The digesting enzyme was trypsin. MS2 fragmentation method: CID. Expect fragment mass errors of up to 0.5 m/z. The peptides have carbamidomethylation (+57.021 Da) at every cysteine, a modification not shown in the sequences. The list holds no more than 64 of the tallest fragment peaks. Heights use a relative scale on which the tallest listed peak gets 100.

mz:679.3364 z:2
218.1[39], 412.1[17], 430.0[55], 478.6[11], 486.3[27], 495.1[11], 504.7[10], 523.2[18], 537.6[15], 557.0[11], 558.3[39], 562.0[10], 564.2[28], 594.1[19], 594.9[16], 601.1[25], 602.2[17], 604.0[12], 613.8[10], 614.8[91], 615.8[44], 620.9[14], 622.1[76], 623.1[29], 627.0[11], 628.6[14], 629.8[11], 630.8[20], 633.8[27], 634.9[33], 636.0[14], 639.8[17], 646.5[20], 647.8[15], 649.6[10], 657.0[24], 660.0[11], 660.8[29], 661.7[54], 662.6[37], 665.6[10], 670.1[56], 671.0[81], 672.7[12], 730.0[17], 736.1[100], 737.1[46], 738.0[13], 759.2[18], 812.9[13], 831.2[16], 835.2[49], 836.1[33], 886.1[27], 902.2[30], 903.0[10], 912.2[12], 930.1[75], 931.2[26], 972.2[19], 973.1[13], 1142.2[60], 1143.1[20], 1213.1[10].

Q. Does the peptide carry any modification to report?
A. None.

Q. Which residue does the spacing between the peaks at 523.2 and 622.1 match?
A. Observed difference: 98.9. Matching residue: valine (V). Residue mass: 99.1.

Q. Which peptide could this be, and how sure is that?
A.
  LGNTHVTATCGAR 99%

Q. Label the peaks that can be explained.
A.
  495.1 a5
  523.2 b5
  564.2 y5
  594.1 y11^2 or a6
  604.0 b6-H2O
  622.1 b6
  623.1 b6 13C
  634.9 y6
  636.0 y6 13C
  670.1 parent-H2O^2
  671.0 parent-NH3^2
  736.1 y7
  737.1 y7 13C
  835.2 y8
  836.1 y8 13C
  972.2 y9
  973.1 y9 13C